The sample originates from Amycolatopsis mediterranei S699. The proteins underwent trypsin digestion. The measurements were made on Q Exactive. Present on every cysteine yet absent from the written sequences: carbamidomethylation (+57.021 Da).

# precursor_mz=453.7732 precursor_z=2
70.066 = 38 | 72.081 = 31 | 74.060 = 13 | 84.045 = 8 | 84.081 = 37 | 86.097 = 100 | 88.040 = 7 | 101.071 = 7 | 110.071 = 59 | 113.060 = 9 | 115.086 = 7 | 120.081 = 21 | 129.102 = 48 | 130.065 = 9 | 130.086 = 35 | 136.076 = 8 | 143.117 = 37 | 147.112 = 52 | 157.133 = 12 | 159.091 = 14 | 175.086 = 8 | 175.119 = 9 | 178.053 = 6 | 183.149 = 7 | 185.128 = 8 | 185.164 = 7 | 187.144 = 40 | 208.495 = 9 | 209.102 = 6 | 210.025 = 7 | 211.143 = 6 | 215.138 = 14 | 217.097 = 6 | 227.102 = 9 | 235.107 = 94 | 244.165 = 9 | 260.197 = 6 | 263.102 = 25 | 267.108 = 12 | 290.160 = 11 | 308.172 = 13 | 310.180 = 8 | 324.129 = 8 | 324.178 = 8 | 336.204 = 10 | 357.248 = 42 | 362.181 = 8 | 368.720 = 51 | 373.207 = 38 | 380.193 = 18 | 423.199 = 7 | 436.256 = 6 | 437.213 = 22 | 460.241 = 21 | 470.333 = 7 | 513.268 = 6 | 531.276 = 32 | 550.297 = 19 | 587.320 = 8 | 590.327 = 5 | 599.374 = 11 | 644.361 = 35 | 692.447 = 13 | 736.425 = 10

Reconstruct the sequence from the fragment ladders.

At charge 2+, a precursor m/z of 453.7732 gives a neutral mass of 905.532 Da.

y ladder as read from the C-terminus, with water plus a proton (19.018) as the base:
y1 147.112: +128.094 = K
y2 260.197: +113.085 = L/I
y3 357.248: +97.051 = P
y4 470.333: +113.085 = L/I
y5 599.374: +129.041 = E
How far from the last y ion to MH+? 307.17 = a gap, left open

b series, read from the N-terminus, starting from a proton (1.007):
b? 308.172: +307.165 = a gap, left open
b? 437.213: +129.041 = E
b? 550.297: +113.084 = L/I
The gap from the last b ion to the whole peptide (MH+, less water) is 338.23, which corresponds to a gap, left open

That gives [307.165]ELPLK; these steps do not settle the rest. L is written for L/I.

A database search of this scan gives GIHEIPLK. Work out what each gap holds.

307.165: GIH, 307.164 by calculation
Its calculated mass is 905.533 Da, and the precursor gives 905.532.

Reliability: 0.99
Matched peaks:
- L/I immonium, 86.10
- H immonium, 110.07
- y1, 147.11
- y6^2, 368.72
- y1-18, 129.10
- y3, 357.25
- P immonium, 70.07
- K-17 immonium, 84.08
- a2, 143.12
- y1-17, 130.09
- b4, 437.21
- b5, 550.30
- int. IHE, 380.19
- b3, 308.17
- int. HE, 267.11
- b3-18, 290.16
- y5, 599.37
- E-18 immonium, 84.05
- b6^2, 324.18
- int. IHE-18, 362.18
- int. IP-28, 183.15
- y4, 470.33
- int. IP, 211.14
- y2, 260.20
Likely interfering peptide: DFLASPEK/2 at m/z 453.73, with b2 263.10, y3 373.21, y4 460.24, y5 531.28, y6 644.36